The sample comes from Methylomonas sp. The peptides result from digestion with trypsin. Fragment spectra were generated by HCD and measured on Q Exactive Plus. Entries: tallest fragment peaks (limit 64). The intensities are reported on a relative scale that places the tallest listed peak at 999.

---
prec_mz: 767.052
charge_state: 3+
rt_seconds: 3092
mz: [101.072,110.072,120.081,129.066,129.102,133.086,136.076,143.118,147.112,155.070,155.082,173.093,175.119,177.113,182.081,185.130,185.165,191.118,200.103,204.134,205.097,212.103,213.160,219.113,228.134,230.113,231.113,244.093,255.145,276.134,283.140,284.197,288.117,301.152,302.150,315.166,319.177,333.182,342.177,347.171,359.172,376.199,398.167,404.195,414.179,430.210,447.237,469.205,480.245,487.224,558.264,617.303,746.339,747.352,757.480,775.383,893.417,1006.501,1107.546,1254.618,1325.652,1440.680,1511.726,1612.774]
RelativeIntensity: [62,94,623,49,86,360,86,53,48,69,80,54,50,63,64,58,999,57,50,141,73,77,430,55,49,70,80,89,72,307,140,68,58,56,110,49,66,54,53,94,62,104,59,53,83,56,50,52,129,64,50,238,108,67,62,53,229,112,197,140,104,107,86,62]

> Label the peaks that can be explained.
int AG-CO (101.072) | imm. H (110.072) | imm. F (120.081) | int AG (129.066) | y1-H2O (129.102) | y1 (147.112) | int AT-H2O (155.082) | int AT (173.093) | int IA (185.130) | a2 (185.165) | int FA-CO (191.118) | int AGA (200.103) | y2 (204.134) | int GF (205.097) | int GAT-H2O (212.103) | b2 (213.160) | int FA (219.113) | int GAT (230.113) | int AGF (276.134) | b3 (284.197) | int TAD (288.117) | int AGAT (301.152) | y3-H2O (315.166) | int AGFA (347.171) | int FEH (414.179) | y4 (480.245) | y5 (617.303) | y13-H2O^2 (747.352) | y7 (893.417) | y8 (1006.501) | y9 (1107.546) | y10 (1254.618) | y11 (1325.652) | y12 (1440.680) | y13 (1511.726) | y14 (1612.774)

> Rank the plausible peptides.
1) VIAGFAGATADAFTLFEHFEGK, 99%

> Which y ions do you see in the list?
y1, y2, y4, y5, y7, y8, y9, y10, y11, y12, y13 and y14.